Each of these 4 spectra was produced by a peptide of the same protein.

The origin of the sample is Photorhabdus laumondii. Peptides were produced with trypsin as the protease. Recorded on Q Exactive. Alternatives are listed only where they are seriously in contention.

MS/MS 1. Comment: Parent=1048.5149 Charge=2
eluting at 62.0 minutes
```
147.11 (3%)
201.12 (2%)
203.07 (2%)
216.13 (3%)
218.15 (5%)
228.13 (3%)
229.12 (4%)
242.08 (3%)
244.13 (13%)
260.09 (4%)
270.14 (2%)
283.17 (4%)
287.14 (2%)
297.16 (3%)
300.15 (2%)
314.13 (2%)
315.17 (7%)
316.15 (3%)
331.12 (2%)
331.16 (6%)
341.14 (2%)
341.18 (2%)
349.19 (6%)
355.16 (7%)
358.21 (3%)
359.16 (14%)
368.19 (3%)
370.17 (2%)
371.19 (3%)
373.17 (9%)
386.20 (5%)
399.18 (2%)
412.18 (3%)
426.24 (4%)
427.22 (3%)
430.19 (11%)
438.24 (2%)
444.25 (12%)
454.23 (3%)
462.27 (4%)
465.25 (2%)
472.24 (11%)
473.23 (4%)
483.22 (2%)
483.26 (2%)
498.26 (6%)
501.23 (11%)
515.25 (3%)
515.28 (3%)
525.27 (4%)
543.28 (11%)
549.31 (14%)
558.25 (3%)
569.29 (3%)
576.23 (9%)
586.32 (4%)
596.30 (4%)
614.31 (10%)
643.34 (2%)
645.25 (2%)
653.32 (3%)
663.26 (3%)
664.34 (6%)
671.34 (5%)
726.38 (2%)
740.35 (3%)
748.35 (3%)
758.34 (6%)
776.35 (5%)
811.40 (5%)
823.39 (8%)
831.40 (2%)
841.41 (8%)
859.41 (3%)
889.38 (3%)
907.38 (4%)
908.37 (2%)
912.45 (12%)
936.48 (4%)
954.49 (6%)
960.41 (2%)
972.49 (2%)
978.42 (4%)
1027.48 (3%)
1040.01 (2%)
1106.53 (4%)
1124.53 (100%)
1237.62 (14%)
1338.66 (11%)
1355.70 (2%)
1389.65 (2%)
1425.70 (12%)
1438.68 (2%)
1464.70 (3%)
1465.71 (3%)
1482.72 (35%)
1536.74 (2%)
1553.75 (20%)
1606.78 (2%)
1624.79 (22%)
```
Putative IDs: {"LDSGVAAGSTIPDTFDSLMAK": 0.99}
Labelled peaks:
* 147.11 = y1+
* 201.12 = a2+
* 203.07 = internal DS
* 218.15 = y2+
* 228.13 = internal GVA
* 229.12 = b2+
* 242.08 = internal DSG-H2O
* 244.13 = internal SGV
* 260.09 = internal DSG
* 287.14 = internal AAGS
* 314.13 = internal PDT
* 315.17 = internal SGVA
* 316.15 = internal DSL
* 349.19 = y3+
* 355.16 = b4-H2O+
* 359.16 = internal DSGV
* 373.17 = b4+
* 427.22 = internal TIPD
* 444.25 = a5+
* 454.23 = b5-H2O+
* 462.27 = y4+
* 472.24 = b5+
* 515.28 = a6+
* 525.27 = b6-H2O+
* 543.28 = b6+
* 549.31 = y5+
* 576.23 = internal PDTFD
* 586.32 = a7+
* 596.30 = b7-H2O+
* 614.31 = b7+
* 643.34 = a8+
* 653.32 = b8-H2O+
* 663.26 = internal PDTFDS
* 664.34 = y6+
* 671.34 = b8+
* 811.40 = y7+
* 841.41 = b10-H2O+
* 859.41 = b10+
* 912.45 = y8+
* 954.49 = b11-H2O+
* 972.49 = b11+
* 1027.48 = y9+
* 1040.01 = precursor-NH3++
* 1106.53 = y10-H2O+
* 1124.53 = y10+
* 1237.62 = y11+
* 1338.66 = y12+
* 1425.70 = y13+
* 1464.70 = y14-H2O+
* 1465.71 = y14-H2O+ isotope
* 1482.72 = y14+
* 1536.74 = y15-NH3+
* 1553.75 = y15+
* 1606.78 = y16-H2O+
* 1624.79 = y16+

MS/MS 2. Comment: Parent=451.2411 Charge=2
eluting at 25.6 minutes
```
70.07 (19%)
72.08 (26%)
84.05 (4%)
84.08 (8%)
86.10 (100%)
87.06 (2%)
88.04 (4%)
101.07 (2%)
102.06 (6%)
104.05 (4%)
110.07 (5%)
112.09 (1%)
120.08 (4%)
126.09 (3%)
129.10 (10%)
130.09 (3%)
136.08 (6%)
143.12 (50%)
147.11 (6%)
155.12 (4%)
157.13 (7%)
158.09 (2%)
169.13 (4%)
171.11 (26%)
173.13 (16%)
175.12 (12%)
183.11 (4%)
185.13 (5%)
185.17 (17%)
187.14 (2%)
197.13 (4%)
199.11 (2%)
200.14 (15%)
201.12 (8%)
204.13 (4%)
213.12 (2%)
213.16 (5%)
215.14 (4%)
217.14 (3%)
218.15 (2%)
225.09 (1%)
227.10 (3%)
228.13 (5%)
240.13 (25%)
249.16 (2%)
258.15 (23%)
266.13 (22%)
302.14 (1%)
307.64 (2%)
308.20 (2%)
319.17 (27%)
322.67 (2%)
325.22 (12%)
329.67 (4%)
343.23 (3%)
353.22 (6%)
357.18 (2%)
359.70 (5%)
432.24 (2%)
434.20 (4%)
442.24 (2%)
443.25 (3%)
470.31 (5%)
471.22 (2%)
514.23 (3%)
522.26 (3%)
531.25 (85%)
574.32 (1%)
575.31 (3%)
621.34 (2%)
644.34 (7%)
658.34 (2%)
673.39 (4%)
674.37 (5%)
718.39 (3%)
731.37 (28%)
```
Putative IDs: {"GLSLPDSGR": 0.99}
Labelled peaks:
* 70.07 = immonium P
* 86.10 = immonium L/I
* 88.04 = immonium D
* 112.09 = immonium R-NH3
* 143.12 = a2+
* 158.09 = y1-NH3+
* 171.11 = b2+
* 173.13 = internal LS-CO
* 175.12 = y1+
* 183.11 = internal LS-H2O
* 201.12 = internal LS
* 240.13 = b3-H2O+
* 258.15 = b3+
* 266.13 = y5++
* 302.14 = y3-NH3+
* 319.17 = y3+
* 322.67 = y6++
* 353.22 = b4-H2O+
* 357.18 = y7-H2O++
* 434.20 = y4+
* 442.24 = precursor-H2O++
* 514.23 = y5-NH3+
* 531.25 = y5+
* 644.34 = y6+
* 731.37 = y7+

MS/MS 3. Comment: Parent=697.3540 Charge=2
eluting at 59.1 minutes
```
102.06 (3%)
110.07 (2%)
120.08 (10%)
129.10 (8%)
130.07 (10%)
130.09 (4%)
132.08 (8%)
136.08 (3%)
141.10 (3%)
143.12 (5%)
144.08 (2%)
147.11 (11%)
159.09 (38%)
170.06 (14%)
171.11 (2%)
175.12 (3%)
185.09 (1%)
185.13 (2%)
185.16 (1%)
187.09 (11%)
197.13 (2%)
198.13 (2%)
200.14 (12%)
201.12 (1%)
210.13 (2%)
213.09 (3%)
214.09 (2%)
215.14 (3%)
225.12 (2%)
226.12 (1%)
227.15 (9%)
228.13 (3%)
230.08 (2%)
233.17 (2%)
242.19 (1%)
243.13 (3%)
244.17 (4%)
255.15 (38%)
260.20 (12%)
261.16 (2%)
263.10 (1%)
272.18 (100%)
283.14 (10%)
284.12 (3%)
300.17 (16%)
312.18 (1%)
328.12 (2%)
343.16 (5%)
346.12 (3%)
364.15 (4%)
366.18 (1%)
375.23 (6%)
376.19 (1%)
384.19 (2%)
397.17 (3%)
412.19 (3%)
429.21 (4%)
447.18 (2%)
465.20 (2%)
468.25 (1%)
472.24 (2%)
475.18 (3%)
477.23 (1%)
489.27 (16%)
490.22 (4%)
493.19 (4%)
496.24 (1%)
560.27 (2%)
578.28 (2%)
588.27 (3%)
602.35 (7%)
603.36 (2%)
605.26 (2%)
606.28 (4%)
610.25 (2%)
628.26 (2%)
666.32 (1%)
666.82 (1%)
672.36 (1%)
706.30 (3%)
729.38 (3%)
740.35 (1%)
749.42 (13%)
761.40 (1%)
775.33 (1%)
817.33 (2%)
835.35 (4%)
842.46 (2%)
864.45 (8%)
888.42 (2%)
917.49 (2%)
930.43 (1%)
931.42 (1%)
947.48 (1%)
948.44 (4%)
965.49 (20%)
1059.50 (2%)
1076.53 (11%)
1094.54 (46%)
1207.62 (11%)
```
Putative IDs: {"WIETDFINDIK": 0.99}
Labelled peaks:
* 102.06 = immonium E
* 120.08 = immonium F
* 129.10 = y1-H2O+
* 130.09 = y1-NH3+
* 147.11 = y1+
* 159.09 = immonium W
* 200.14 = internal IN-CO
* 215.14 = internal IE-CO
* 225.12 = internal IE-H2O
* 228.13 = internal IN
* 230.08 = internal ND
* 233.17 = internal FI-CO
* 242.19 = y2-H2O+
* 243.13 = internal IE
* 260.20 = y2+
* 261.16 = internal FI
* 263.10 = internal DF
* 272.18 = a2+
* 300.17 = b2+
* 328.12 = internal ETD-H2O
* 343.16 = internal IND
* 346.12 = internal ETD
* 364.15 = internal TDF
* 375.23 = y3+
* 376.19 = internal DFI
* 429.21 = b3+
* 472.24 = y4-NH3+
* 477.23 = internal TDFI
* 489.27 = y4+
* 493.19 = internal ETDF
* 602.35 = y5+
* 603.36 = y5+ isotope
* 749.42 = y6+
* 864.45 = y7+
* 947.48 = y8-H2O+
* 965.49 = y8+
* 1076.53 = y9-H2O+
* 1094.54 = y9+
* 1207.62 = y10+

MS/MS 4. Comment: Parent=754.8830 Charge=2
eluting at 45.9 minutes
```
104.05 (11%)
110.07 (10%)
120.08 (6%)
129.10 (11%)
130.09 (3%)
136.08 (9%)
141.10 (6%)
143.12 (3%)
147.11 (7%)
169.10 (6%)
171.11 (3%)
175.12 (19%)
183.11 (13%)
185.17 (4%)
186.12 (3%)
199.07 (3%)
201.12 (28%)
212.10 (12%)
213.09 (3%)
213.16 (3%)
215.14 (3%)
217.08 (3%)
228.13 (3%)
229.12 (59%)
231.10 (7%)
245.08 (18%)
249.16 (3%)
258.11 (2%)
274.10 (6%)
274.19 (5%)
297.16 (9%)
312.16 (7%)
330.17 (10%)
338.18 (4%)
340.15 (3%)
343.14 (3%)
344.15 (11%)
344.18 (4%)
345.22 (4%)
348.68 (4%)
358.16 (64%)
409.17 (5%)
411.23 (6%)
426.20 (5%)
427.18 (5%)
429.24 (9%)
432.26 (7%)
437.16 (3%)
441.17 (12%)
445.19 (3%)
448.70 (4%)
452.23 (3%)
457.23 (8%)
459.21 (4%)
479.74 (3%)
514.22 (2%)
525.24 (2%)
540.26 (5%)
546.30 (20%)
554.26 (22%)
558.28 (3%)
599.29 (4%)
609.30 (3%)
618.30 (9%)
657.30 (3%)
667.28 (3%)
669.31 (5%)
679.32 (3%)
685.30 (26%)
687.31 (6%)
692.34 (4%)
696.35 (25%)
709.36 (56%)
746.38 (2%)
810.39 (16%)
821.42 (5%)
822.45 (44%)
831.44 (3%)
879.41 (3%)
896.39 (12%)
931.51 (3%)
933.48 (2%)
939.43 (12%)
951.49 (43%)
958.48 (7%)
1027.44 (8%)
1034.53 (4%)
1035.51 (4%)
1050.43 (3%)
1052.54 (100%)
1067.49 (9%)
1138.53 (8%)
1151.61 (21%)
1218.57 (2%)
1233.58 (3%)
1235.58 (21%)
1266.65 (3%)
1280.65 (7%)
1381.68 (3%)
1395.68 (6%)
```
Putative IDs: {"LDEVTELYNSAVR": 0.99}
Labelled peaks:
* 136.08 = immonium Y
* 143.12 = internal AV-CO
* 171.11 = internal AV
* 175.12 = y1+
* 201.12 = a2+
* 213.09 = internal TE-H2O
* 217.08 = internal DE-CO
* 229.12 = b2+
* 231.10 = internal TE
* 245.08 = internal DE
* 274.19 = y2+
* 330.17 = a3+
* 340.15 = b3-H2O+
* 344.15 = internal DEV
* 344.18 = internal TEL
* 345.22 = y3+
* 358.16 = b3+
* 429.24 = a4+
* 432.26 = y4+
* 445.19 = internal DEVT
* 457.23 = b4+
* 459.21 = internal EVTE
* 546.30 = y5+
* 558.28 = b5+
* 669.31 = b6-H2O+
* 692.34 = y6-NH3+
* 709.36 = y6+
* 746.38 = precursor-NH3++
* 822.45 = y7+
* 933.48 = y8-H2O+
* 951.49 = y8+
* 1034.53 = y9-H2O+
* 1035.51 = y9-NH3+
* 1052.54 = y9+
* 1151.61 = y10+
* 1235.58 = b11+
* 1280.65 = y11+
* 1395.68 = y12+
Probably mixed in: SSHELMPNMPAQENPFNYR (3+, m/z 754.67): y2+ 338.18, b4+ 441.17, y3+ 452.23, b5+ 554.26, y4+ 599.29, b6+ 685.30, y5+ 696.35, y6+ 810.39, b8+ 896.39, y7+ 939.43, b9+ 1027.44, y8+ 1067.49, y9+ 1138.53

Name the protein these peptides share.
Biotin carboxylase (GPY51_15505, A0A6L9JR98).

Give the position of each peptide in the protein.
LDEVTELYNSAVR (180-192), LDSGVAAGSTIPDTFDSLMAK (373-393), WIETDFINDIK (448-458), GLSLPDSGR (494-502).

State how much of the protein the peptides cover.
The covered part amounts to 54 of 590 residues (9%).